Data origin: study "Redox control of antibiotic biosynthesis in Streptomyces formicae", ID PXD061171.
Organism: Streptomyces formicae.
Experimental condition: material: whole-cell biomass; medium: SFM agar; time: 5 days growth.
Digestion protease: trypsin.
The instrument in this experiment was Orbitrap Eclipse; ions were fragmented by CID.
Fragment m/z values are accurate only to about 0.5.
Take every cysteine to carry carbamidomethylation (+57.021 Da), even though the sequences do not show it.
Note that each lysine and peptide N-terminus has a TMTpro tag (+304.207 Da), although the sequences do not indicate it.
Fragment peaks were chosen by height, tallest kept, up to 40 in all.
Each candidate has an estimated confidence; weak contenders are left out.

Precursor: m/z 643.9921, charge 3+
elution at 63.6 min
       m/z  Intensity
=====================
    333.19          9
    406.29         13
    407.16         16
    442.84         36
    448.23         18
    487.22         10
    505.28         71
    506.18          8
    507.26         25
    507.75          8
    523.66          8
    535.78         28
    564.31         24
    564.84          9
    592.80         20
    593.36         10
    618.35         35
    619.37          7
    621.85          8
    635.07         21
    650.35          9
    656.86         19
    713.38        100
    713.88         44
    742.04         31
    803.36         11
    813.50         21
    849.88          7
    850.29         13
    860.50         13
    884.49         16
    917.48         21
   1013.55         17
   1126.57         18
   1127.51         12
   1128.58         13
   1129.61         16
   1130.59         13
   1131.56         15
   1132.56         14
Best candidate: TPFYAEGGGQIGDTGR
Certainty: 99%
Alternative assignments: nothing close
Modified residues: only the fixed ones
Formula: C78[13C]7H129N21[15N]2O28
Precursor mass error: -0.4 ppm
Intensity explained: 66%
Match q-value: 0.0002
From protein: Alanine--tRNA ligase (alaS, A0A291Q3J4)
Residues: 503-518
Species: Streptomyces formicae
Order taken from the database: P2-F3, G15-R16
Fragment annotation:
b11^2	713.38
y5	505.28
b5^2	442.84
y6	618.35
b12^2	742.04
b8^2	564.31
b4	813.50
y10	917.48
b9^2	592.80
b10^2	656.86
y4	448.23
b6	1013.55
b5	884.49
y9	860.50
b14^2	850.29
b1	406.29
y8	803.36
y5-H2O	487.22
b3	650.35
y3	333.19
y5 isotope	506.18
y11^2	523.66
y6 isotope	619.37